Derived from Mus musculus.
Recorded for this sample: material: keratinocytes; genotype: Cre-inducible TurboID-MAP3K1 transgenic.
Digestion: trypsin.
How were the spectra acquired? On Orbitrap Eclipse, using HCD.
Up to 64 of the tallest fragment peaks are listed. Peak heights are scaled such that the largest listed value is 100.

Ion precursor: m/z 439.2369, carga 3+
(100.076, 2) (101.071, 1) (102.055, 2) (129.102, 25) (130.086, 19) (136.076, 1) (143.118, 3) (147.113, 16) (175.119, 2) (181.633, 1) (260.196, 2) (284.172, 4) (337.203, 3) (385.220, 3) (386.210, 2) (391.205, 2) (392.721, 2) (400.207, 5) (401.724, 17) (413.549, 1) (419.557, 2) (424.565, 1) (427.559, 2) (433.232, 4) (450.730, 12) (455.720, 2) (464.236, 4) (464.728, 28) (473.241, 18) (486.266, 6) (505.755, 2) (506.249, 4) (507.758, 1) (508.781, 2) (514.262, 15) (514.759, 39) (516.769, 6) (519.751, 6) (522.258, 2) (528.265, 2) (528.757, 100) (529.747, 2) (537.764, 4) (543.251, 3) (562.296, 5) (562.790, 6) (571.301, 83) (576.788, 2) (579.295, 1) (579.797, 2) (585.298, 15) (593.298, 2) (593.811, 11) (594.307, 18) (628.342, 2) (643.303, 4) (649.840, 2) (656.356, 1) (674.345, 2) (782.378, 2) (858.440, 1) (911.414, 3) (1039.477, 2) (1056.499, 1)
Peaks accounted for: none
Assignment: none found